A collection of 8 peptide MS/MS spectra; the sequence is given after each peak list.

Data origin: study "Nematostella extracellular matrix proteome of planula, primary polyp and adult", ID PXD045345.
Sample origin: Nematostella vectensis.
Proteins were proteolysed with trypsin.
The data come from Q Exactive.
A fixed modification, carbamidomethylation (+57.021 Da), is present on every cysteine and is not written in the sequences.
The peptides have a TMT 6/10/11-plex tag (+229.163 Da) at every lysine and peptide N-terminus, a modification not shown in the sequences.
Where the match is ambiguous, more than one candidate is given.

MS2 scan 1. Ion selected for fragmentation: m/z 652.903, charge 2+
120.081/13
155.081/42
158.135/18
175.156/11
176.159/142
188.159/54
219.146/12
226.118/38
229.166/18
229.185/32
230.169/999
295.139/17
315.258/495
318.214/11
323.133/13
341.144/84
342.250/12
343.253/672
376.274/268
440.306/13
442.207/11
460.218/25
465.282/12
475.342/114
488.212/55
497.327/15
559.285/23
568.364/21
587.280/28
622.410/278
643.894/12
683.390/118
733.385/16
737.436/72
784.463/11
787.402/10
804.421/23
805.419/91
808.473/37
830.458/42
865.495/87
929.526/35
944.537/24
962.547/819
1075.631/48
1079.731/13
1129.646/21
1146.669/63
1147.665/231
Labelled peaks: {"376.274": "y1", "475.342": "y2", "622.410": "y3", "737.436": "y4", "808.473": "y5", "865.495": "y6", "962.547": "y7", "343.253": "b1", "440.306": "b2", "497.327": "b3", "568.364": "b4", "683.390": "b5", "830.458": "b6", "929.526": "b7", "944.537": "y7-H2O", "315.258": "a1", "643.894": "p-H2O^2", "155.081": "int. PG", "226.118": "int. PGA", "341.144": "int. PGAD", "488.212": "int. PGADF", "587.280": "int. PGADFV", "120.081": "F immonium", "230.169": "whole tag"}
Putative peptide: LPGADFVK
Reliability: almost certain, 99%
Modified residues: only the fixed ones
Calculated mass: 1303.7906 Da
Precursor neutral mass: 1303.791 Da

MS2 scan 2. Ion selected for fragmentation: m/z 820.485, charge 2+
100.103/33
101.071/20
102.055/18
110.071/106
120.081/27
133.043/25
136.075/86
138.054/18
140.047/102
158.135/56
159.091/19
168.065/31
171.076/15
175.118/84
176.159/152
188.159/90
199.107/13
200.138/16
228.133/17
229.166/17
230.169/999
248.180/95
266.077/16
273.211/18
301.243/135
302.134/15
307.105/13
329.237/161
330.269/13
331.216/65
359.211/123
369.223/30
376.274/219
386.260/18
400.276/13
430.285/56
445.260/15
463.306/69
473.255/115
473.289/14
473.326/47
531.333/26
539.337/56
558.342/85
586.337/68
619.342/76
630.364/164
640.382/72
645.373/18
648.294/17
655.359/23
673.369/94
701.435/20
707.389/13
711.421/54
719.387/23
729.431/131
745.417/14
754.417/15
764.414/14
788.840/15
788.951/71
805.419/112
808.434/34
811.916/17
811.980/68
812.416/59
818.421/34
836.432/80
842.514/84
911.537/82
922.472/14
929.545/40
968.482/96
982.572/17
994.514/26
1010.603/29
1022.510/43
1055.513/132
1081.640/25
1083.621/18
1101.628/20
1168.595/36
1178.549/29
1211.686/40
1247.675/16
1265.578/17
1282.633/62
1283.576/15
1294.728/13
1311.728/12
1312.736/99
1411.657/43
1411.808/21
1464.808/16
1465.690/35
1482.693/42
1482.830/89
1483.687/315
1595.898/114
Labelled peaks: {"376.274": "y1", "539.337": "y2", "640.382": "y3", "711.421": "y4", "911.537": "y6", "1010.603": "y7", "1081.640": "y8", "1311.728": "y10", "329.237": "b1", "430.285": "b2", "630.364": "b4", "729.431": "b5", "842.514": "b6", "929.545": "b7", "1101.628": "b9", "982.572": "b8-H2O", "1083.621": "b9-H2O", "301.243": "a1", "531.333": "a3", "701.435": "a5", "302.134": "int. TEA", "102.055": "E immonium", "136.075": "Y immonium", "230.169": "whole tag"}
Putative peptide: VTEAVLSATYK
Reliability: almost certain, 99%
Modified residues: only the fixed ones
Calculated mass: 1638.9598 Da
Protein: Fructose-bisphosphate aldolase (NEMVEDRAFT_v1g244812, A7SF13)
Position in protein: 203-213
Precursor neutral mass: 1638.955 Da

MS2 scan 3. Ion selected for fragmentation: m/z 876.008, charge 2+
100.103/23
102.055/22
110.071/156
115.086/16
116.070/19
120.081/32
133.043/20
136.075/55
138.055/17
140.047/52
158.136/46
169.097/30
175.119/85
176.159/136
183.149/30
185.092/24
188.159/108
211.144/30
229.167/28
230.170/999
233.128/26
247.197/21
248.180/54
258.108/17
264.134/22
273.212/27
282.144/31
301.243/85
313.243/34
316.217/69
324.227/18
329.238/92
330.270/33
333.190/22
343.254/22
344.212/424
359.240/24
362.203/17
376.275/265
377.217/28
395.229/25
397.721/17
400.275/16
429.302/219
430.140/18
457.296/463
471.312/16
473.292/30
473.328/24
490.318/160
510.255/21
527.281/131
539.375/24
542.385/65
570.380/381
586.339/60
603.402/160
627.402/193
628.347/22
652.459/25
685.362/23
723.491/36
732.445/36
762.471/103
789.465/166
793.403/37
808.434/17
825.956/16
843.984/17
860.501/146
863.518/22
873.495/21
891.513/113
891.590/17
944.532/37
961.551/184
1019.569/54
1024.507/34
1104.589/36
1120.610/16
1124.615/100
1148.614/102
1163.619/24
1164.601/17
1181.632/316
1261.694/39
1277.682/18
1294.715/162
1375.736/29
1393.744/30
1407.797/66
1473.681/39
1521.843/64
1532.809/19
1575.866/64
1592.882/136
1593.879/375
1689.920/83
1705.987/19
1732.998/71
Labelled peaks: {"376.275": "y1", "490.318": "y2", "603.402": "y3", "732.445": "y4", "789.465": "y5", "860.501": "y6", "961.551": "y7", "1124.615": "y8", "1181.632": "y9", "1294.715": "y10", "1407.797": "y11", "344.212": "b1", "457.296": "b2", "570.380": "b3", "627.402": "b4", "891.513": "b6", "1019.569": "b8", "1148.614": "b9", "1261.694": "b10", "1375.736": "b11", "473.292": "y2-NH3", "1163.619": "y9-H2O", "1164.601": "y9-NH3", "1277.682": "y10-NH3", "873.495": "b6-H2O", "944.532": "b7-H2O", "316.217": "a1", "429.302": "a2", "542.385": "a3", "863.518": "a6", "1120.610": "a9", "258.108": "int. AGE", "102.055": "E immonium", "136.075": "Y immonium", "230.170": "whole tag"}
Putative peptide: NLLGYTAGELNK
Reliability: almost certain, 99%
Modified residues: only the fixed ones
Calculated mass: 1750.0031 Da
Protein: ETS domain-containing protein (NEMVEDRAFT_v1g97743, A7RYB7)
Position in protein: 86-97
Precursor neutral mass: 1750.001 Da

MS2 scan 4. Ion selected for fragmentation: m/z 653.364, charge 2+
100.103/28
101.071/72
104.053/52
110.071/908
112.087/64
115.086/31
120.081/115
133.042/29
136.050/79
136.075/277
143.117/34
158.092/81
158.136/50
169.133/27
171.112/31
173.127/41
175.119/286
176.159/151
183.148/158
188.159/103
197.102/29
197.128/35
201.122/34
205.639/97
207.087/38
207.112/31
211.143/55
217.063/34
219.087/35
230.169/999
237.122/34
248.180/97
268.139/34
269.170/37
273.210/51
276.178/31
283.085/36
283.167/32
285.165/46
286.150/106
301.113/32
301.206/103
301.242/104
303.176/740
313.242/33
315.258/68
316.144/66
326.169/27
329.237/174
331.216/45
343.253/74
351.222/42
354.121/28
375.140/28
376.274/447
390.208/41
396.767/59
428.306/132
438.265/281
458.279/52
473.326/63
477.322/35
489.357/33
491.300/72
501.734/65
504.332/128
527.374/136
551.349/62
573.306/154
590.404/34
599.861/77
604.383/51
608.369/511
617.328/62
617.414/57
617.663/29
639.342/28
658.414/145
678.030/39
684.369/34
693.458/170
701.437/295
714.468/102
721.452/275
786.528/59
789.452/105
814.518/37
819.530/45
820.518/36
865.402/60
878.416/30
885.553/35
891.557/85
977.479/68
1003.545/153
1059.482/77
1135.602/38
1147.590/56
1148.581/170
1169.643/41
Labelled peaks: {"175.119": "y1", "303.176": "y2", "878.416": "y7", "977.479": "y8", "329.237": "b1", "428.306": "b2", "527.374": "b3", "658.414": "b4", "789.452": "b5", "1003.545": "b7", "158.092": "y1-NH3", "285.165": "y2-H2O", "286.150": "y2-NH3", "316.144": "y5-NH3^2", "301.242": "a1", "101.071": "Q immonium", "104.053": "M immonium", "112.087": "R-NH3 immonium", "230.169": "whole tag"}
Putative peptide: VVVMMVDQR
Reliability: almost certain, 99%
Modified residues: only the fixed ones
Calculated mass: 1304.7148 Da
Protein: VWFA domain-containing protein (NEMVEDRAFT_v1g207953, A7S7E3)
Position in protein: 593-601
Precursor neutral mass: 1304.713 Da

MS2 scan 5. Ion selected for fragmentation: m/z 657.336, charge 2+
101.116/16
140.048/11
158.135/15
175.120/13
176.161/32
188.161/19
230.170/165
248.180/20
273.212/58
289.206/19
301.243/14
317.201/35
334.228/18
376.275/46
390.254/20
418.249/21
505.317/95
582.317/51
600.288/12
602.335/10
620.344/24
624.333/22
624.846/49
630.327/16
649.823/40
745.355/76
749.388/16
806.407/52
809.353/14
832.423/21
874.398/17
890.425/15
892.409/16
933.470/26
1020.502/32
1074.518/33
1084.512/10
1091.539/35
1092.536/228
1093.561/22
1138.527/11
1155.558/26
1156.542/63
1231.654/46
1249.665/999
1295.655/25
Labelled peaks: {"376.275": "y1", "505.317": "y2", "620.344": "y3", "749.388": "y4", "317.201": "b1", "418.249": "b2", "809.353": "b5", "602.335": "y3-H2O", "832.423": "y5-CH4SO", "933.470": "y6-CH4SO", "630.327": "b4-CH4SO", "745.355": "b5-CH4SO", "874.398": "b6-CH4SO", "289.206": "a1", "390.254": "a2", "230.170": "whole tag"}
Putative peptide: STM[+15.9949]EDEK
Reliability: highly likely, 90%
Modified residues: oxidation on M3
Calculated mass: 1312.6586 Da
Protein: Heat shock protein 70 (NEMVEDRAFT_v1g195315, A7T144)
Position in protein: 552-558
Precursor neutral mass: 1312.657 Da

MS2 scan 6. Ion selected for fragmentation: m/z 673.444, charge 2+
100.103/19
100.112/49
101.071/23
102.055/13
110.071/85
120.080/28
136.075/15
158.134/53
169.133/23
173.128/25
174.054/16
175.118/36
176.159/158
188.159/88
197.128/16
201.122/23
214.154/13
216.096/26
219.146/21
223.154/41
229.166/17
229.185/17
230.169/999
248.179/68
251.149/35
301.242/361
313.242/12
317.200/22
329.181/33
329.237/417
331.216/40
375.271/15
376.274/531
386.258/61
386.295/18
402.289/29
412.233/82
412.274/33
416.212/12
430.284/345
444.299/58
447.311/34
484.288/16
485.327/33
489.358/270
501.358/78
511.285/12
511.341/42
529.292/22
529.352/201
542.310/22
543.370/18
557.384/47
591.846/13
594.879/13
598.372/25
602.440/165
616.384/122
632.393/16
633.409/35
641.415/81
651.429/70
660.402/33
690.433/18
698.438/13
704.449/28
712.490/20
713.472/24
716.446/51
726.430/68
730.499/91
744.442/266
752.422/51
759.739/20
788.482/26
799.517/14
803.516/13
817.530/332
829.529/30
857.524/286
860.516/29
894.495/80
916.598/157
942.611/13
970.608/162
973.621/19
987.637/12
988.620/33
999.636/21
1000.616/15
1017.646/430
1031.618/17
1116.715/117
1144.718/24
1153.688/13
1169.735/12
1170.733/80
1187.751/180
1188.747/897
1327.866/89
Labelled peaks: {"376.274": "y1", "489.358": "y2", "602.440": "y3", "730.499": "y4", "817.530": "y5", "916.598": "y6", "1017.646": "y7", "329.237": "b1", "430.284": "b2", "529.352": "b3", "616.384": "b4", "744.442": "b5", "857.524": "b6", "970.608": "b7", "712.490": "y4-H2O", "713.472": "y4-NH3", "799.517": "y5-H2O", "999.636": "y7-H2O", "1000.616": "y7-NH3", "412.274": "b2-H2O", "511.341": "b3-H2O", "598.372": "b4-H2O", "726.430": "b5-H2O", "301.242": "a1", "402.289": "a2", "501.358": "a3", "716.446": "a5", "829.529": "a6", "942.611": "a7", "173.128": "int. TV-CO", "201.122": "int. TV", "216.096": "int. SQ", "329.181": "int. SQL", "416.212": "int. TVSQ", "101.071": "Q immonium", "230.169": "whole tag"}
Putative peptide: VTVSQLLK
Reliability: almost certain, 99%
Modified residues: only the fixed ones
Calculated mass: 1344.8746 Da
Precursor neutral mass: 1344.873 Da

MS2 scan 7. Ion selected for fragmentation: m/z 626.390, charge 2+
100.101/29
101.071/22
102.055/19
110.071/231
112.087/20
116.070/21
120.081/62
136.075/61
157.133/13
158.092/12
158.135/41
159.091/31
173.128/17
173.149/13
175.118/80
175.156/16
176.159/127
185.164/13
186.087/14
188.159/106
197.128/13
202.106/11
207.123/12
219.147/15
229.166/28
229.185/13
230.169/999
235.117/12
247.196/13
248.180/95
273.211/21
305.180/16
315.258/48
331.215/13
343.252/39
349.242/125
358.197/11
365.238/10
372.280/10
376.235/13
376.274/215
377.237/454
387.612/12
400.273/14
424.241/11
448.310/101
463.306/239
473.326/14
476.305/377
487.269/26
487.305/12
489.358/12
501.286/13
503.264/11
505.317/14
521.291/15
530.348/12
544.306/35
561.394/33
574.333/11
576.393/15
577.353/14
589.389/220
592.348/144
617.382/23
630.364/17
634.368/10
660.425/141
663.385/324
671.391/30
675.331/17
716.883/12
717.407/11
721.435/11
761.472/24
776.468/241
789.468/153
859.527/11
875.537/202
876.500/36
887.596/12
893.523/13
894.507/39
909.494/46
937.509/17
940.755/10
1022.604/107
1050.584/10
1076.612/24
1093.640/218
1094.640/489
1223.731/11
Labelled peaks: {"376.274": "y1", "463.306": "y2", "592.348": "y3", "663.385": "y4", "776.468": "y5", "875.537": "y6", "377.237": "b1", "476.305": "b2", "589.389": "b3", "660.425": "b4", "789.468": "b5", "876.500": "b6", "574.333": "y3-H2O", "349.242": "a1", "448.310": "a2", "561.394": "a3", "761.472": "a5", "617.382": "p-H2O^2", "102.055": "E immonium", "120.081": "F immonium", "230.169": "whole tag"}
Putative peptide: FVIAESK
Reliability: almost certain, 99%
Modified residues: only the fixed ones
Calculated mass: 1250.7640 Da
Protein: CCAAT-binding factor domain-containing protein (NEMVEDRAFT_v1g241285, A7RX49)
Position in protein: 127-133
Precursor neutral mass: 1250.765 Da

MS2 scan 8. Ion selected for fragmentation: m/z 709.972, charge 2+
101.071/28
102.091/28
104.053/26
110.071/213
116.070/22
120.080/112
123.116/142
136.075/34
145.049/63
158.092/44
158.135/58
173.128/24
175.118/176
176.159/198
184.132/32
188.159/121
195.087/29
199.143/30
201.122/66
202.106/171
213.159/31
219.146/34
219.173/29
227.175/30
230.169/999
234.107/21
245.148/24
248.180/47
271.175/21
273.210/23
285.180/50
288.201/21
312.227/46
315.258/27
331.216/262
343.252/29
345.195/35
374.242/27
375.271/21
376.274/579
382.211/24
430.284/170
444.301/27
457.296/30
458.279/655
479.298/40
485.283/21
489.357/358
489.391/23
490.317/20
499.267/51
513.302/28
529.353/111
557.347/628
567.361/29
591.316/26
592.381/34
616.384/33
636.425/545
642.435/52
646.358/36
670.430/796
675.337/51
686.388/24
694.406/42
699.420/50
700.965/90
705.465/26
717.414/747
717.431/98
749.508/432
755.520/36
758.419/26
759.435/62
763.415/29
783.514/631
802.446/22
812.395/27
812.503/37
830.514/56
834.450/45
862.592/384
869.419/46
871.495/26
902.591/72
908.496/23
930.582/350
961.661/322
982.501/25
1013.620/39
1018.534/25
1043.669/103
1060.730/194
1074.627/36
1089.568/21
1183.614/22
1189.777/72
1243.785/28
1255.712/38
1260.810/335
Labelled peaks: {"376.274": "y1", "489.357": "y2", "636.425": "y3", "749.508": "y4", "862.592": "y5", "961.661": "y6", "1060.730": "y7", "458.279": "b2", "557.347": "b3", "670.430": "b4", "783.514": "b5", "930.582": "b6", "1043.669": "b7", "331.216": "a1", "430.284": "a2", "529.353": "a3", "642.435": "a4", "755.520": "a5", "902.591": "a6", "700.965": "p-H2O^2", "199.143": "int. VV", "213.159": "int. VL", "227.175": "int. LL", "312.227": "int. VVL", "374.242": "int. LLF", "120.080": "F immonium", "230.169": "whole tag"}
Putative peptide: EVVLLFLK
Reliability: almost certain, 99%
Modified residues: only the fixed ones
Calculated mass: 1417.9314 Da
Protein: Uncharacterized protein (NEMVEDRAFT_v1g133818, A7SV91)
Position in protein: 298-305
Precursor neutral mass: 1417.929 Da